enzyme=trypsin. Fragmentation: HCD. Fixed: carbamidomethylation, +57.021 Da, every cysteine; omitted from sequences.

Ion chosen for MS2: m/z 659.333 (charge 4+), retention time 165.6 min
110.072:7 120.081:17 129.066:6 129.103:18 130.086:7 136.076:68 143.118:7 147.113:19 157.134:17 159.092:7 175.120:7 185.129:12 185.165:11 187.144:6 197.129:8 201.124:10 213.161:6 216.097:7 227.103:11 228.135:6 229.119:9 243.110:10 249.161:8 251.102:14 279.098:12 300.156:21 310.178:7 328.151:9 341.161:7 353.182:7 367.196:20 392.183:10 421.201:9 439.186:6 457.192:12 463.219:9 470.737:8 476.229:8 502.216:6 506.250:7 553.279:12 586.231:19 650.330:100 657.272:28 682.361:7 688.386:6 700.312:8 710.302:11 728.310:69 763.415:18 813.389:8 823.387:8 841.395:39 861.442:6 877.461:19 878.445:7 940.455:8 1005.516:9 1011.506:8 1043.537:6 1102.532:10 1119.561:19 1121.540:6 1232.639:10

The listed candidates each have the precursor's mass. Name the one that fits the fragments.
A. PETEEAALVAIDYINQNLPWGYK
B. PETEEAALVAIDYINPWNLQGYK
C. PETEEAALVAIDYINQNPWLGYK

A; PETEEAALVAIDYINQNLPWGYK.

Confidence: 99%
Assigned peaks:
m/z 650.330: y5
m/z 728.310: b7
m/z 136.076: Y immonium
m/z 841.395: b8
m/z 657.272: b6
m/z 300.156: a3
m/z 367.196: y3
m/z 1119.561: y9
m/z 147.113: y1
m/z 877.461: y7
m/z 586.231: b5
m/z 129.103: y1-18
m/z 763.415: y6
m/z 157.134: int(AL-28)
m/z 251.102: int(DY-28)
m/z 457.192: b4
m/z 279.098: int(DY)
m/z 185.129: int(AL)
m/z 553.279: y4
m/z 227.103: b2
m/z 185.165: int(LV-28)
m/z 710.302: b7-18
m/z 1102.532: y9-17
m/z 392.183: int(IDY)
m/z 243.110: int(NQ)
m/z 201.124: int(ID-28)
m/z 1232.639: y10
m/z 328.151: b3
m/z 463.219: int(AIDY)
m/z 1005.516: y8
m/z 229.119: int(ID)
m/z 940.455: b9
m/z 700.312: a7
m/z 1011.506: b10
m/z 823.387: b8-18
m/z 310.178: y2
m/z 159.092: W immonium
m/z 130.086: y1-17
m/z 341.161: int(PWG)
m/z 439.186: b4-18
m/z 213.161: int(LV)
m/z 228.135: int(IN)